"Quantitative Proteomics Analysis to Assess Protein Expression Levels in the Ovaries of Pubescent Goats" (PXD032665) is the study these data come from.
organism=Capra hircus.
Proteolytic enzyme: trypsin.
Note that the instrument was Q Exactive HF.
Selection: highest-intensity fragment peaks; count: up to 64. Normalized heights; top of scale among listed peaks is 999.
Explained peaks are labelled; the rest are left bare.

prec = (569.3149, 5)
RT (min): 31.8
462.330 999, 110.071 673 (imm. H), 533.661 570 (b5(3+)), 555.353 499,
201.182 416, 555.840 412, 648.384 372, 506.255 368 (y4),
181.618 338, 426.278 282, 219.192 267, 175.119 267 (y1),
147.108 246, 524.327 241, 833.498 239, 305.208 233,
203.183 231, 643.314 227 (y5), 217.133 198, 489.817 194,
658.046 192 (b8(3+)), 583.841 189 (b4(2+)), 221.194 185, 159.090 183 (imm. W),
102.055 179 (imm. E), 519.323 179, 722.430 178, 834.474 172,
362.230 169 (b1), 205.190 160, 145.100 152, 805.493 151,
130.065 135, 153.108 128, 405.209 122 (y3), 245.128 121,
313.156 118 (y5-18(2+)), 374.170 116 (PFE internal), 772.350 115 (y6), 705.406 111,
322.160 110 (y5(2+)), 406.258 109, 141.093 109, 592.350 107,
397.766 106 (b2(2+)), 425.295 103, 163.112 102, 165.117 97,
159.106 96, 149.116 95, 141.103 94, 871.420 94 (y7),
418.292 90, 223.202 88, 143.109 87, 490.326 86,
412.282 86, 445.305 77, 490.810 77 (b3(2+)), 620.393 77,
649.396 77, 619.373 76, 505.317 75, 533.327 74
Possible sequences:
* [iTRAQ8plex]-GK[iTRAQ8plex]WE[Carbamidomethyl]K[iTRAQ8plex]PFEVEHTTER	60%
* [iTRAQ8plex]-GK[iTRAQ8plex]WEK[iTRAQ8plex]PFE[Carbamidomethyl]VEHTTER	10%
* something else	30%
Observed mass: 2841.538 Da